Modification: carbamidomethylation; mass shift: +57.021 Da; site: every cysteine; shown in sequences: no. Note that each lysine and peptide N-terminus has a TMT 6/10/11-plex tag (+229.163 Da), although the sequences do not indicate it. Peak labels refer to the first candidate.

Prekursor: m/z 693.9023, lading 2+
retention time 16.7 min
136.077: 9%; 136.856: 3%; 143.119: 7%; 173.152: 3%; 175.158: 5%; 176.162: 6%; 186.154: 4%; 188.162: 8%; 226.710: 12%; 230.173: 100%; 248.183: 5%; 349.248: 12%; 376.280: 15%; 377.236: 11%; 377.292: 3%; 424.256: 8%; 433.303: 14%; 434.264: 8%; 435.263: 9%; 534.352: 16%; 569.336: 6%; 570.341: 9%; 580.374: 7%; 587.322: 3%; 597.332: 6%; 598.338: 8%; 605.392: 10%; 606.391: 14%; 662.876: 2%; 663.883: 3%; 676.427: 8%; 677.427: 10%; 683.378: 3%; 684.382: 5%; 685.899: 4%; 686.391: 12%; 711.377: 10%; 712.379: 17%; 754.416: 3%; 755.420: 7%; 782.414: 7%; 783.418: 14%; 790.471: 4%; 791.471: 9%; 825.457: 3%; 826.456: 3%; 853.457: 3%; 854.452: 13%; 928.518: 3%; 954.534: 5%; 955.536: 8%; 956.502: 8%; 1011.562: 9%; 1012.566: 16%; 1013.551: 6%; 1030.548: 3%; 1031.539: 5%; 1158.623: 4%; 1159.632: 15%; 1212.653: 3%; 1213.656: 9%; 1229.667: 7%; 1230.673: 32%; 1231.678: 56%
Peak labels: 136.08 (imm Y), 230.17 (cleaved tag), 349.25 (a(1)), 376.28 (y(1)), 433.30 (y(2)), 434.26 (b(2)), 534.35 (y(3)), 569.34 (a(3)), 597.33 (b(3)), 605.39 (y(4)), 676.43 (y(5)), 683.38 (a(4)), 711.38 (b(4)), 754.42 (a(5)), 782.41 (b(5)), 790.47 (y(6)), 825.46 (a(6)), 826.46 (a(6) isotope), 853.46 (b(6))
Peptide: FGYNAATGK (99%)
Molecular formula: C58[13C]8H101N13[15N]2O17; Monoisotopic mass: 1385.7709 Da; Explained intensity: 37%

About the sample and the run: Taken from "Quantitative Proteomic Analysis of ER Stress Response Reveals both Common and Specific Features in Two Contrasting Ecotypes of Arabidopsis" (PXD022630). Sample: Arabidopsis thaliana. The sample: material: whole seedlings. The protease here was trypsin. MS instrument: Q Exactive | fragmentation: HCD.